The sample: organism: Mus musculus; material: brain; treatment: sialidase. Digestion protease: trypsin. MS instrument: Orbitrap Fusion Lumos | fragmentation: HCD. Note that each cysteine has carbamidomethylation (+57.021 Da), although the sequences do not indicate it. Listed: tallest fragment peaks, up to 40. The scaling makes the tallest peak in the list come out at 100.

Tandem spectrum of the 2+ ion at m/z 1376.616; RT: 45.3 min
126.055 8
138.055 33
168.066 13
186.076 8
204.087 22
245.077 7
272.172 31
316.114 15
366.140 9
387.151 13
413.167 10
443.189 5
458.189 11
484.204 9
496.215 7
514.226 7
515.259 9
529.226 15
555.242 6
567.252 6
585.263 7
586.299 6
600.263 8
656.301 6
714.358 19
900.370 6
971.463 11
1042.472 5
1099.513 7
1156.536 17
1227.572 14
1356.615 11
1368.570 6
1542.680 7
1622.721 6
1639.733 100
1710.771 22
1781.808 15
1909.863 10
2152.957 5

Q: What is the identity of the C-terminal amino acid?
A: R, arginine.

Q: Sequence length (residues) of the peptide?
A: Its length is 33 residues.

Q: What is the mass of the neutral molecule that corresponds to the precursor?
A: Computed: 2751.217 Da. Method: (m/z − 1.00728) × 2.

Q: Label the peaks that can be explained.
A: 245.077 = b(2), 272.172 = y(2), 316.114 = b(3), 387.151 = b(4), 413.167 = PGEQ(deam) internal, 458.189 = b(5), 484.204 = PGEQ(deam)A internal, 515.259 = y(5), 529.226 = b(6), 586.299 = y(6), 600.263 = b(7), 714.358 = y(8), 900.370 = b(11), 971.463 = y(11), 1099.513 = y(13), 1156.536 = y(14), 1227.572 = y(15), 1356.615 = y(16), 1542.680 = y(18), 1639.733 = y(19), 1710.771 = y(20), 1781.808 = y(21), 1909.863 = y(23), 2152.957 = y(26)

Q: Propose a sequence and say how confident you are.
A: DEAAAAAGGEGAAAPGEQ(deam)AGGAGAEGAAGGEPR
Probability correct: 99%

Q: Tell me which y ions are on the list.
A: y2, y5, y6, y8, y11, y13, y14, y15, y16, y18, y19, y20, y21, y23 and y26.

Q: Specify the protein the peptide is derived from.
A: Myristoylated alanine-rich C-kinase substrate (Marcks, P26645, Mus musculus), residues 187 to 219.

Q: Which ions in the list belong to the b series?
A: b2, b3, b4, b5, b6, b7 and b11.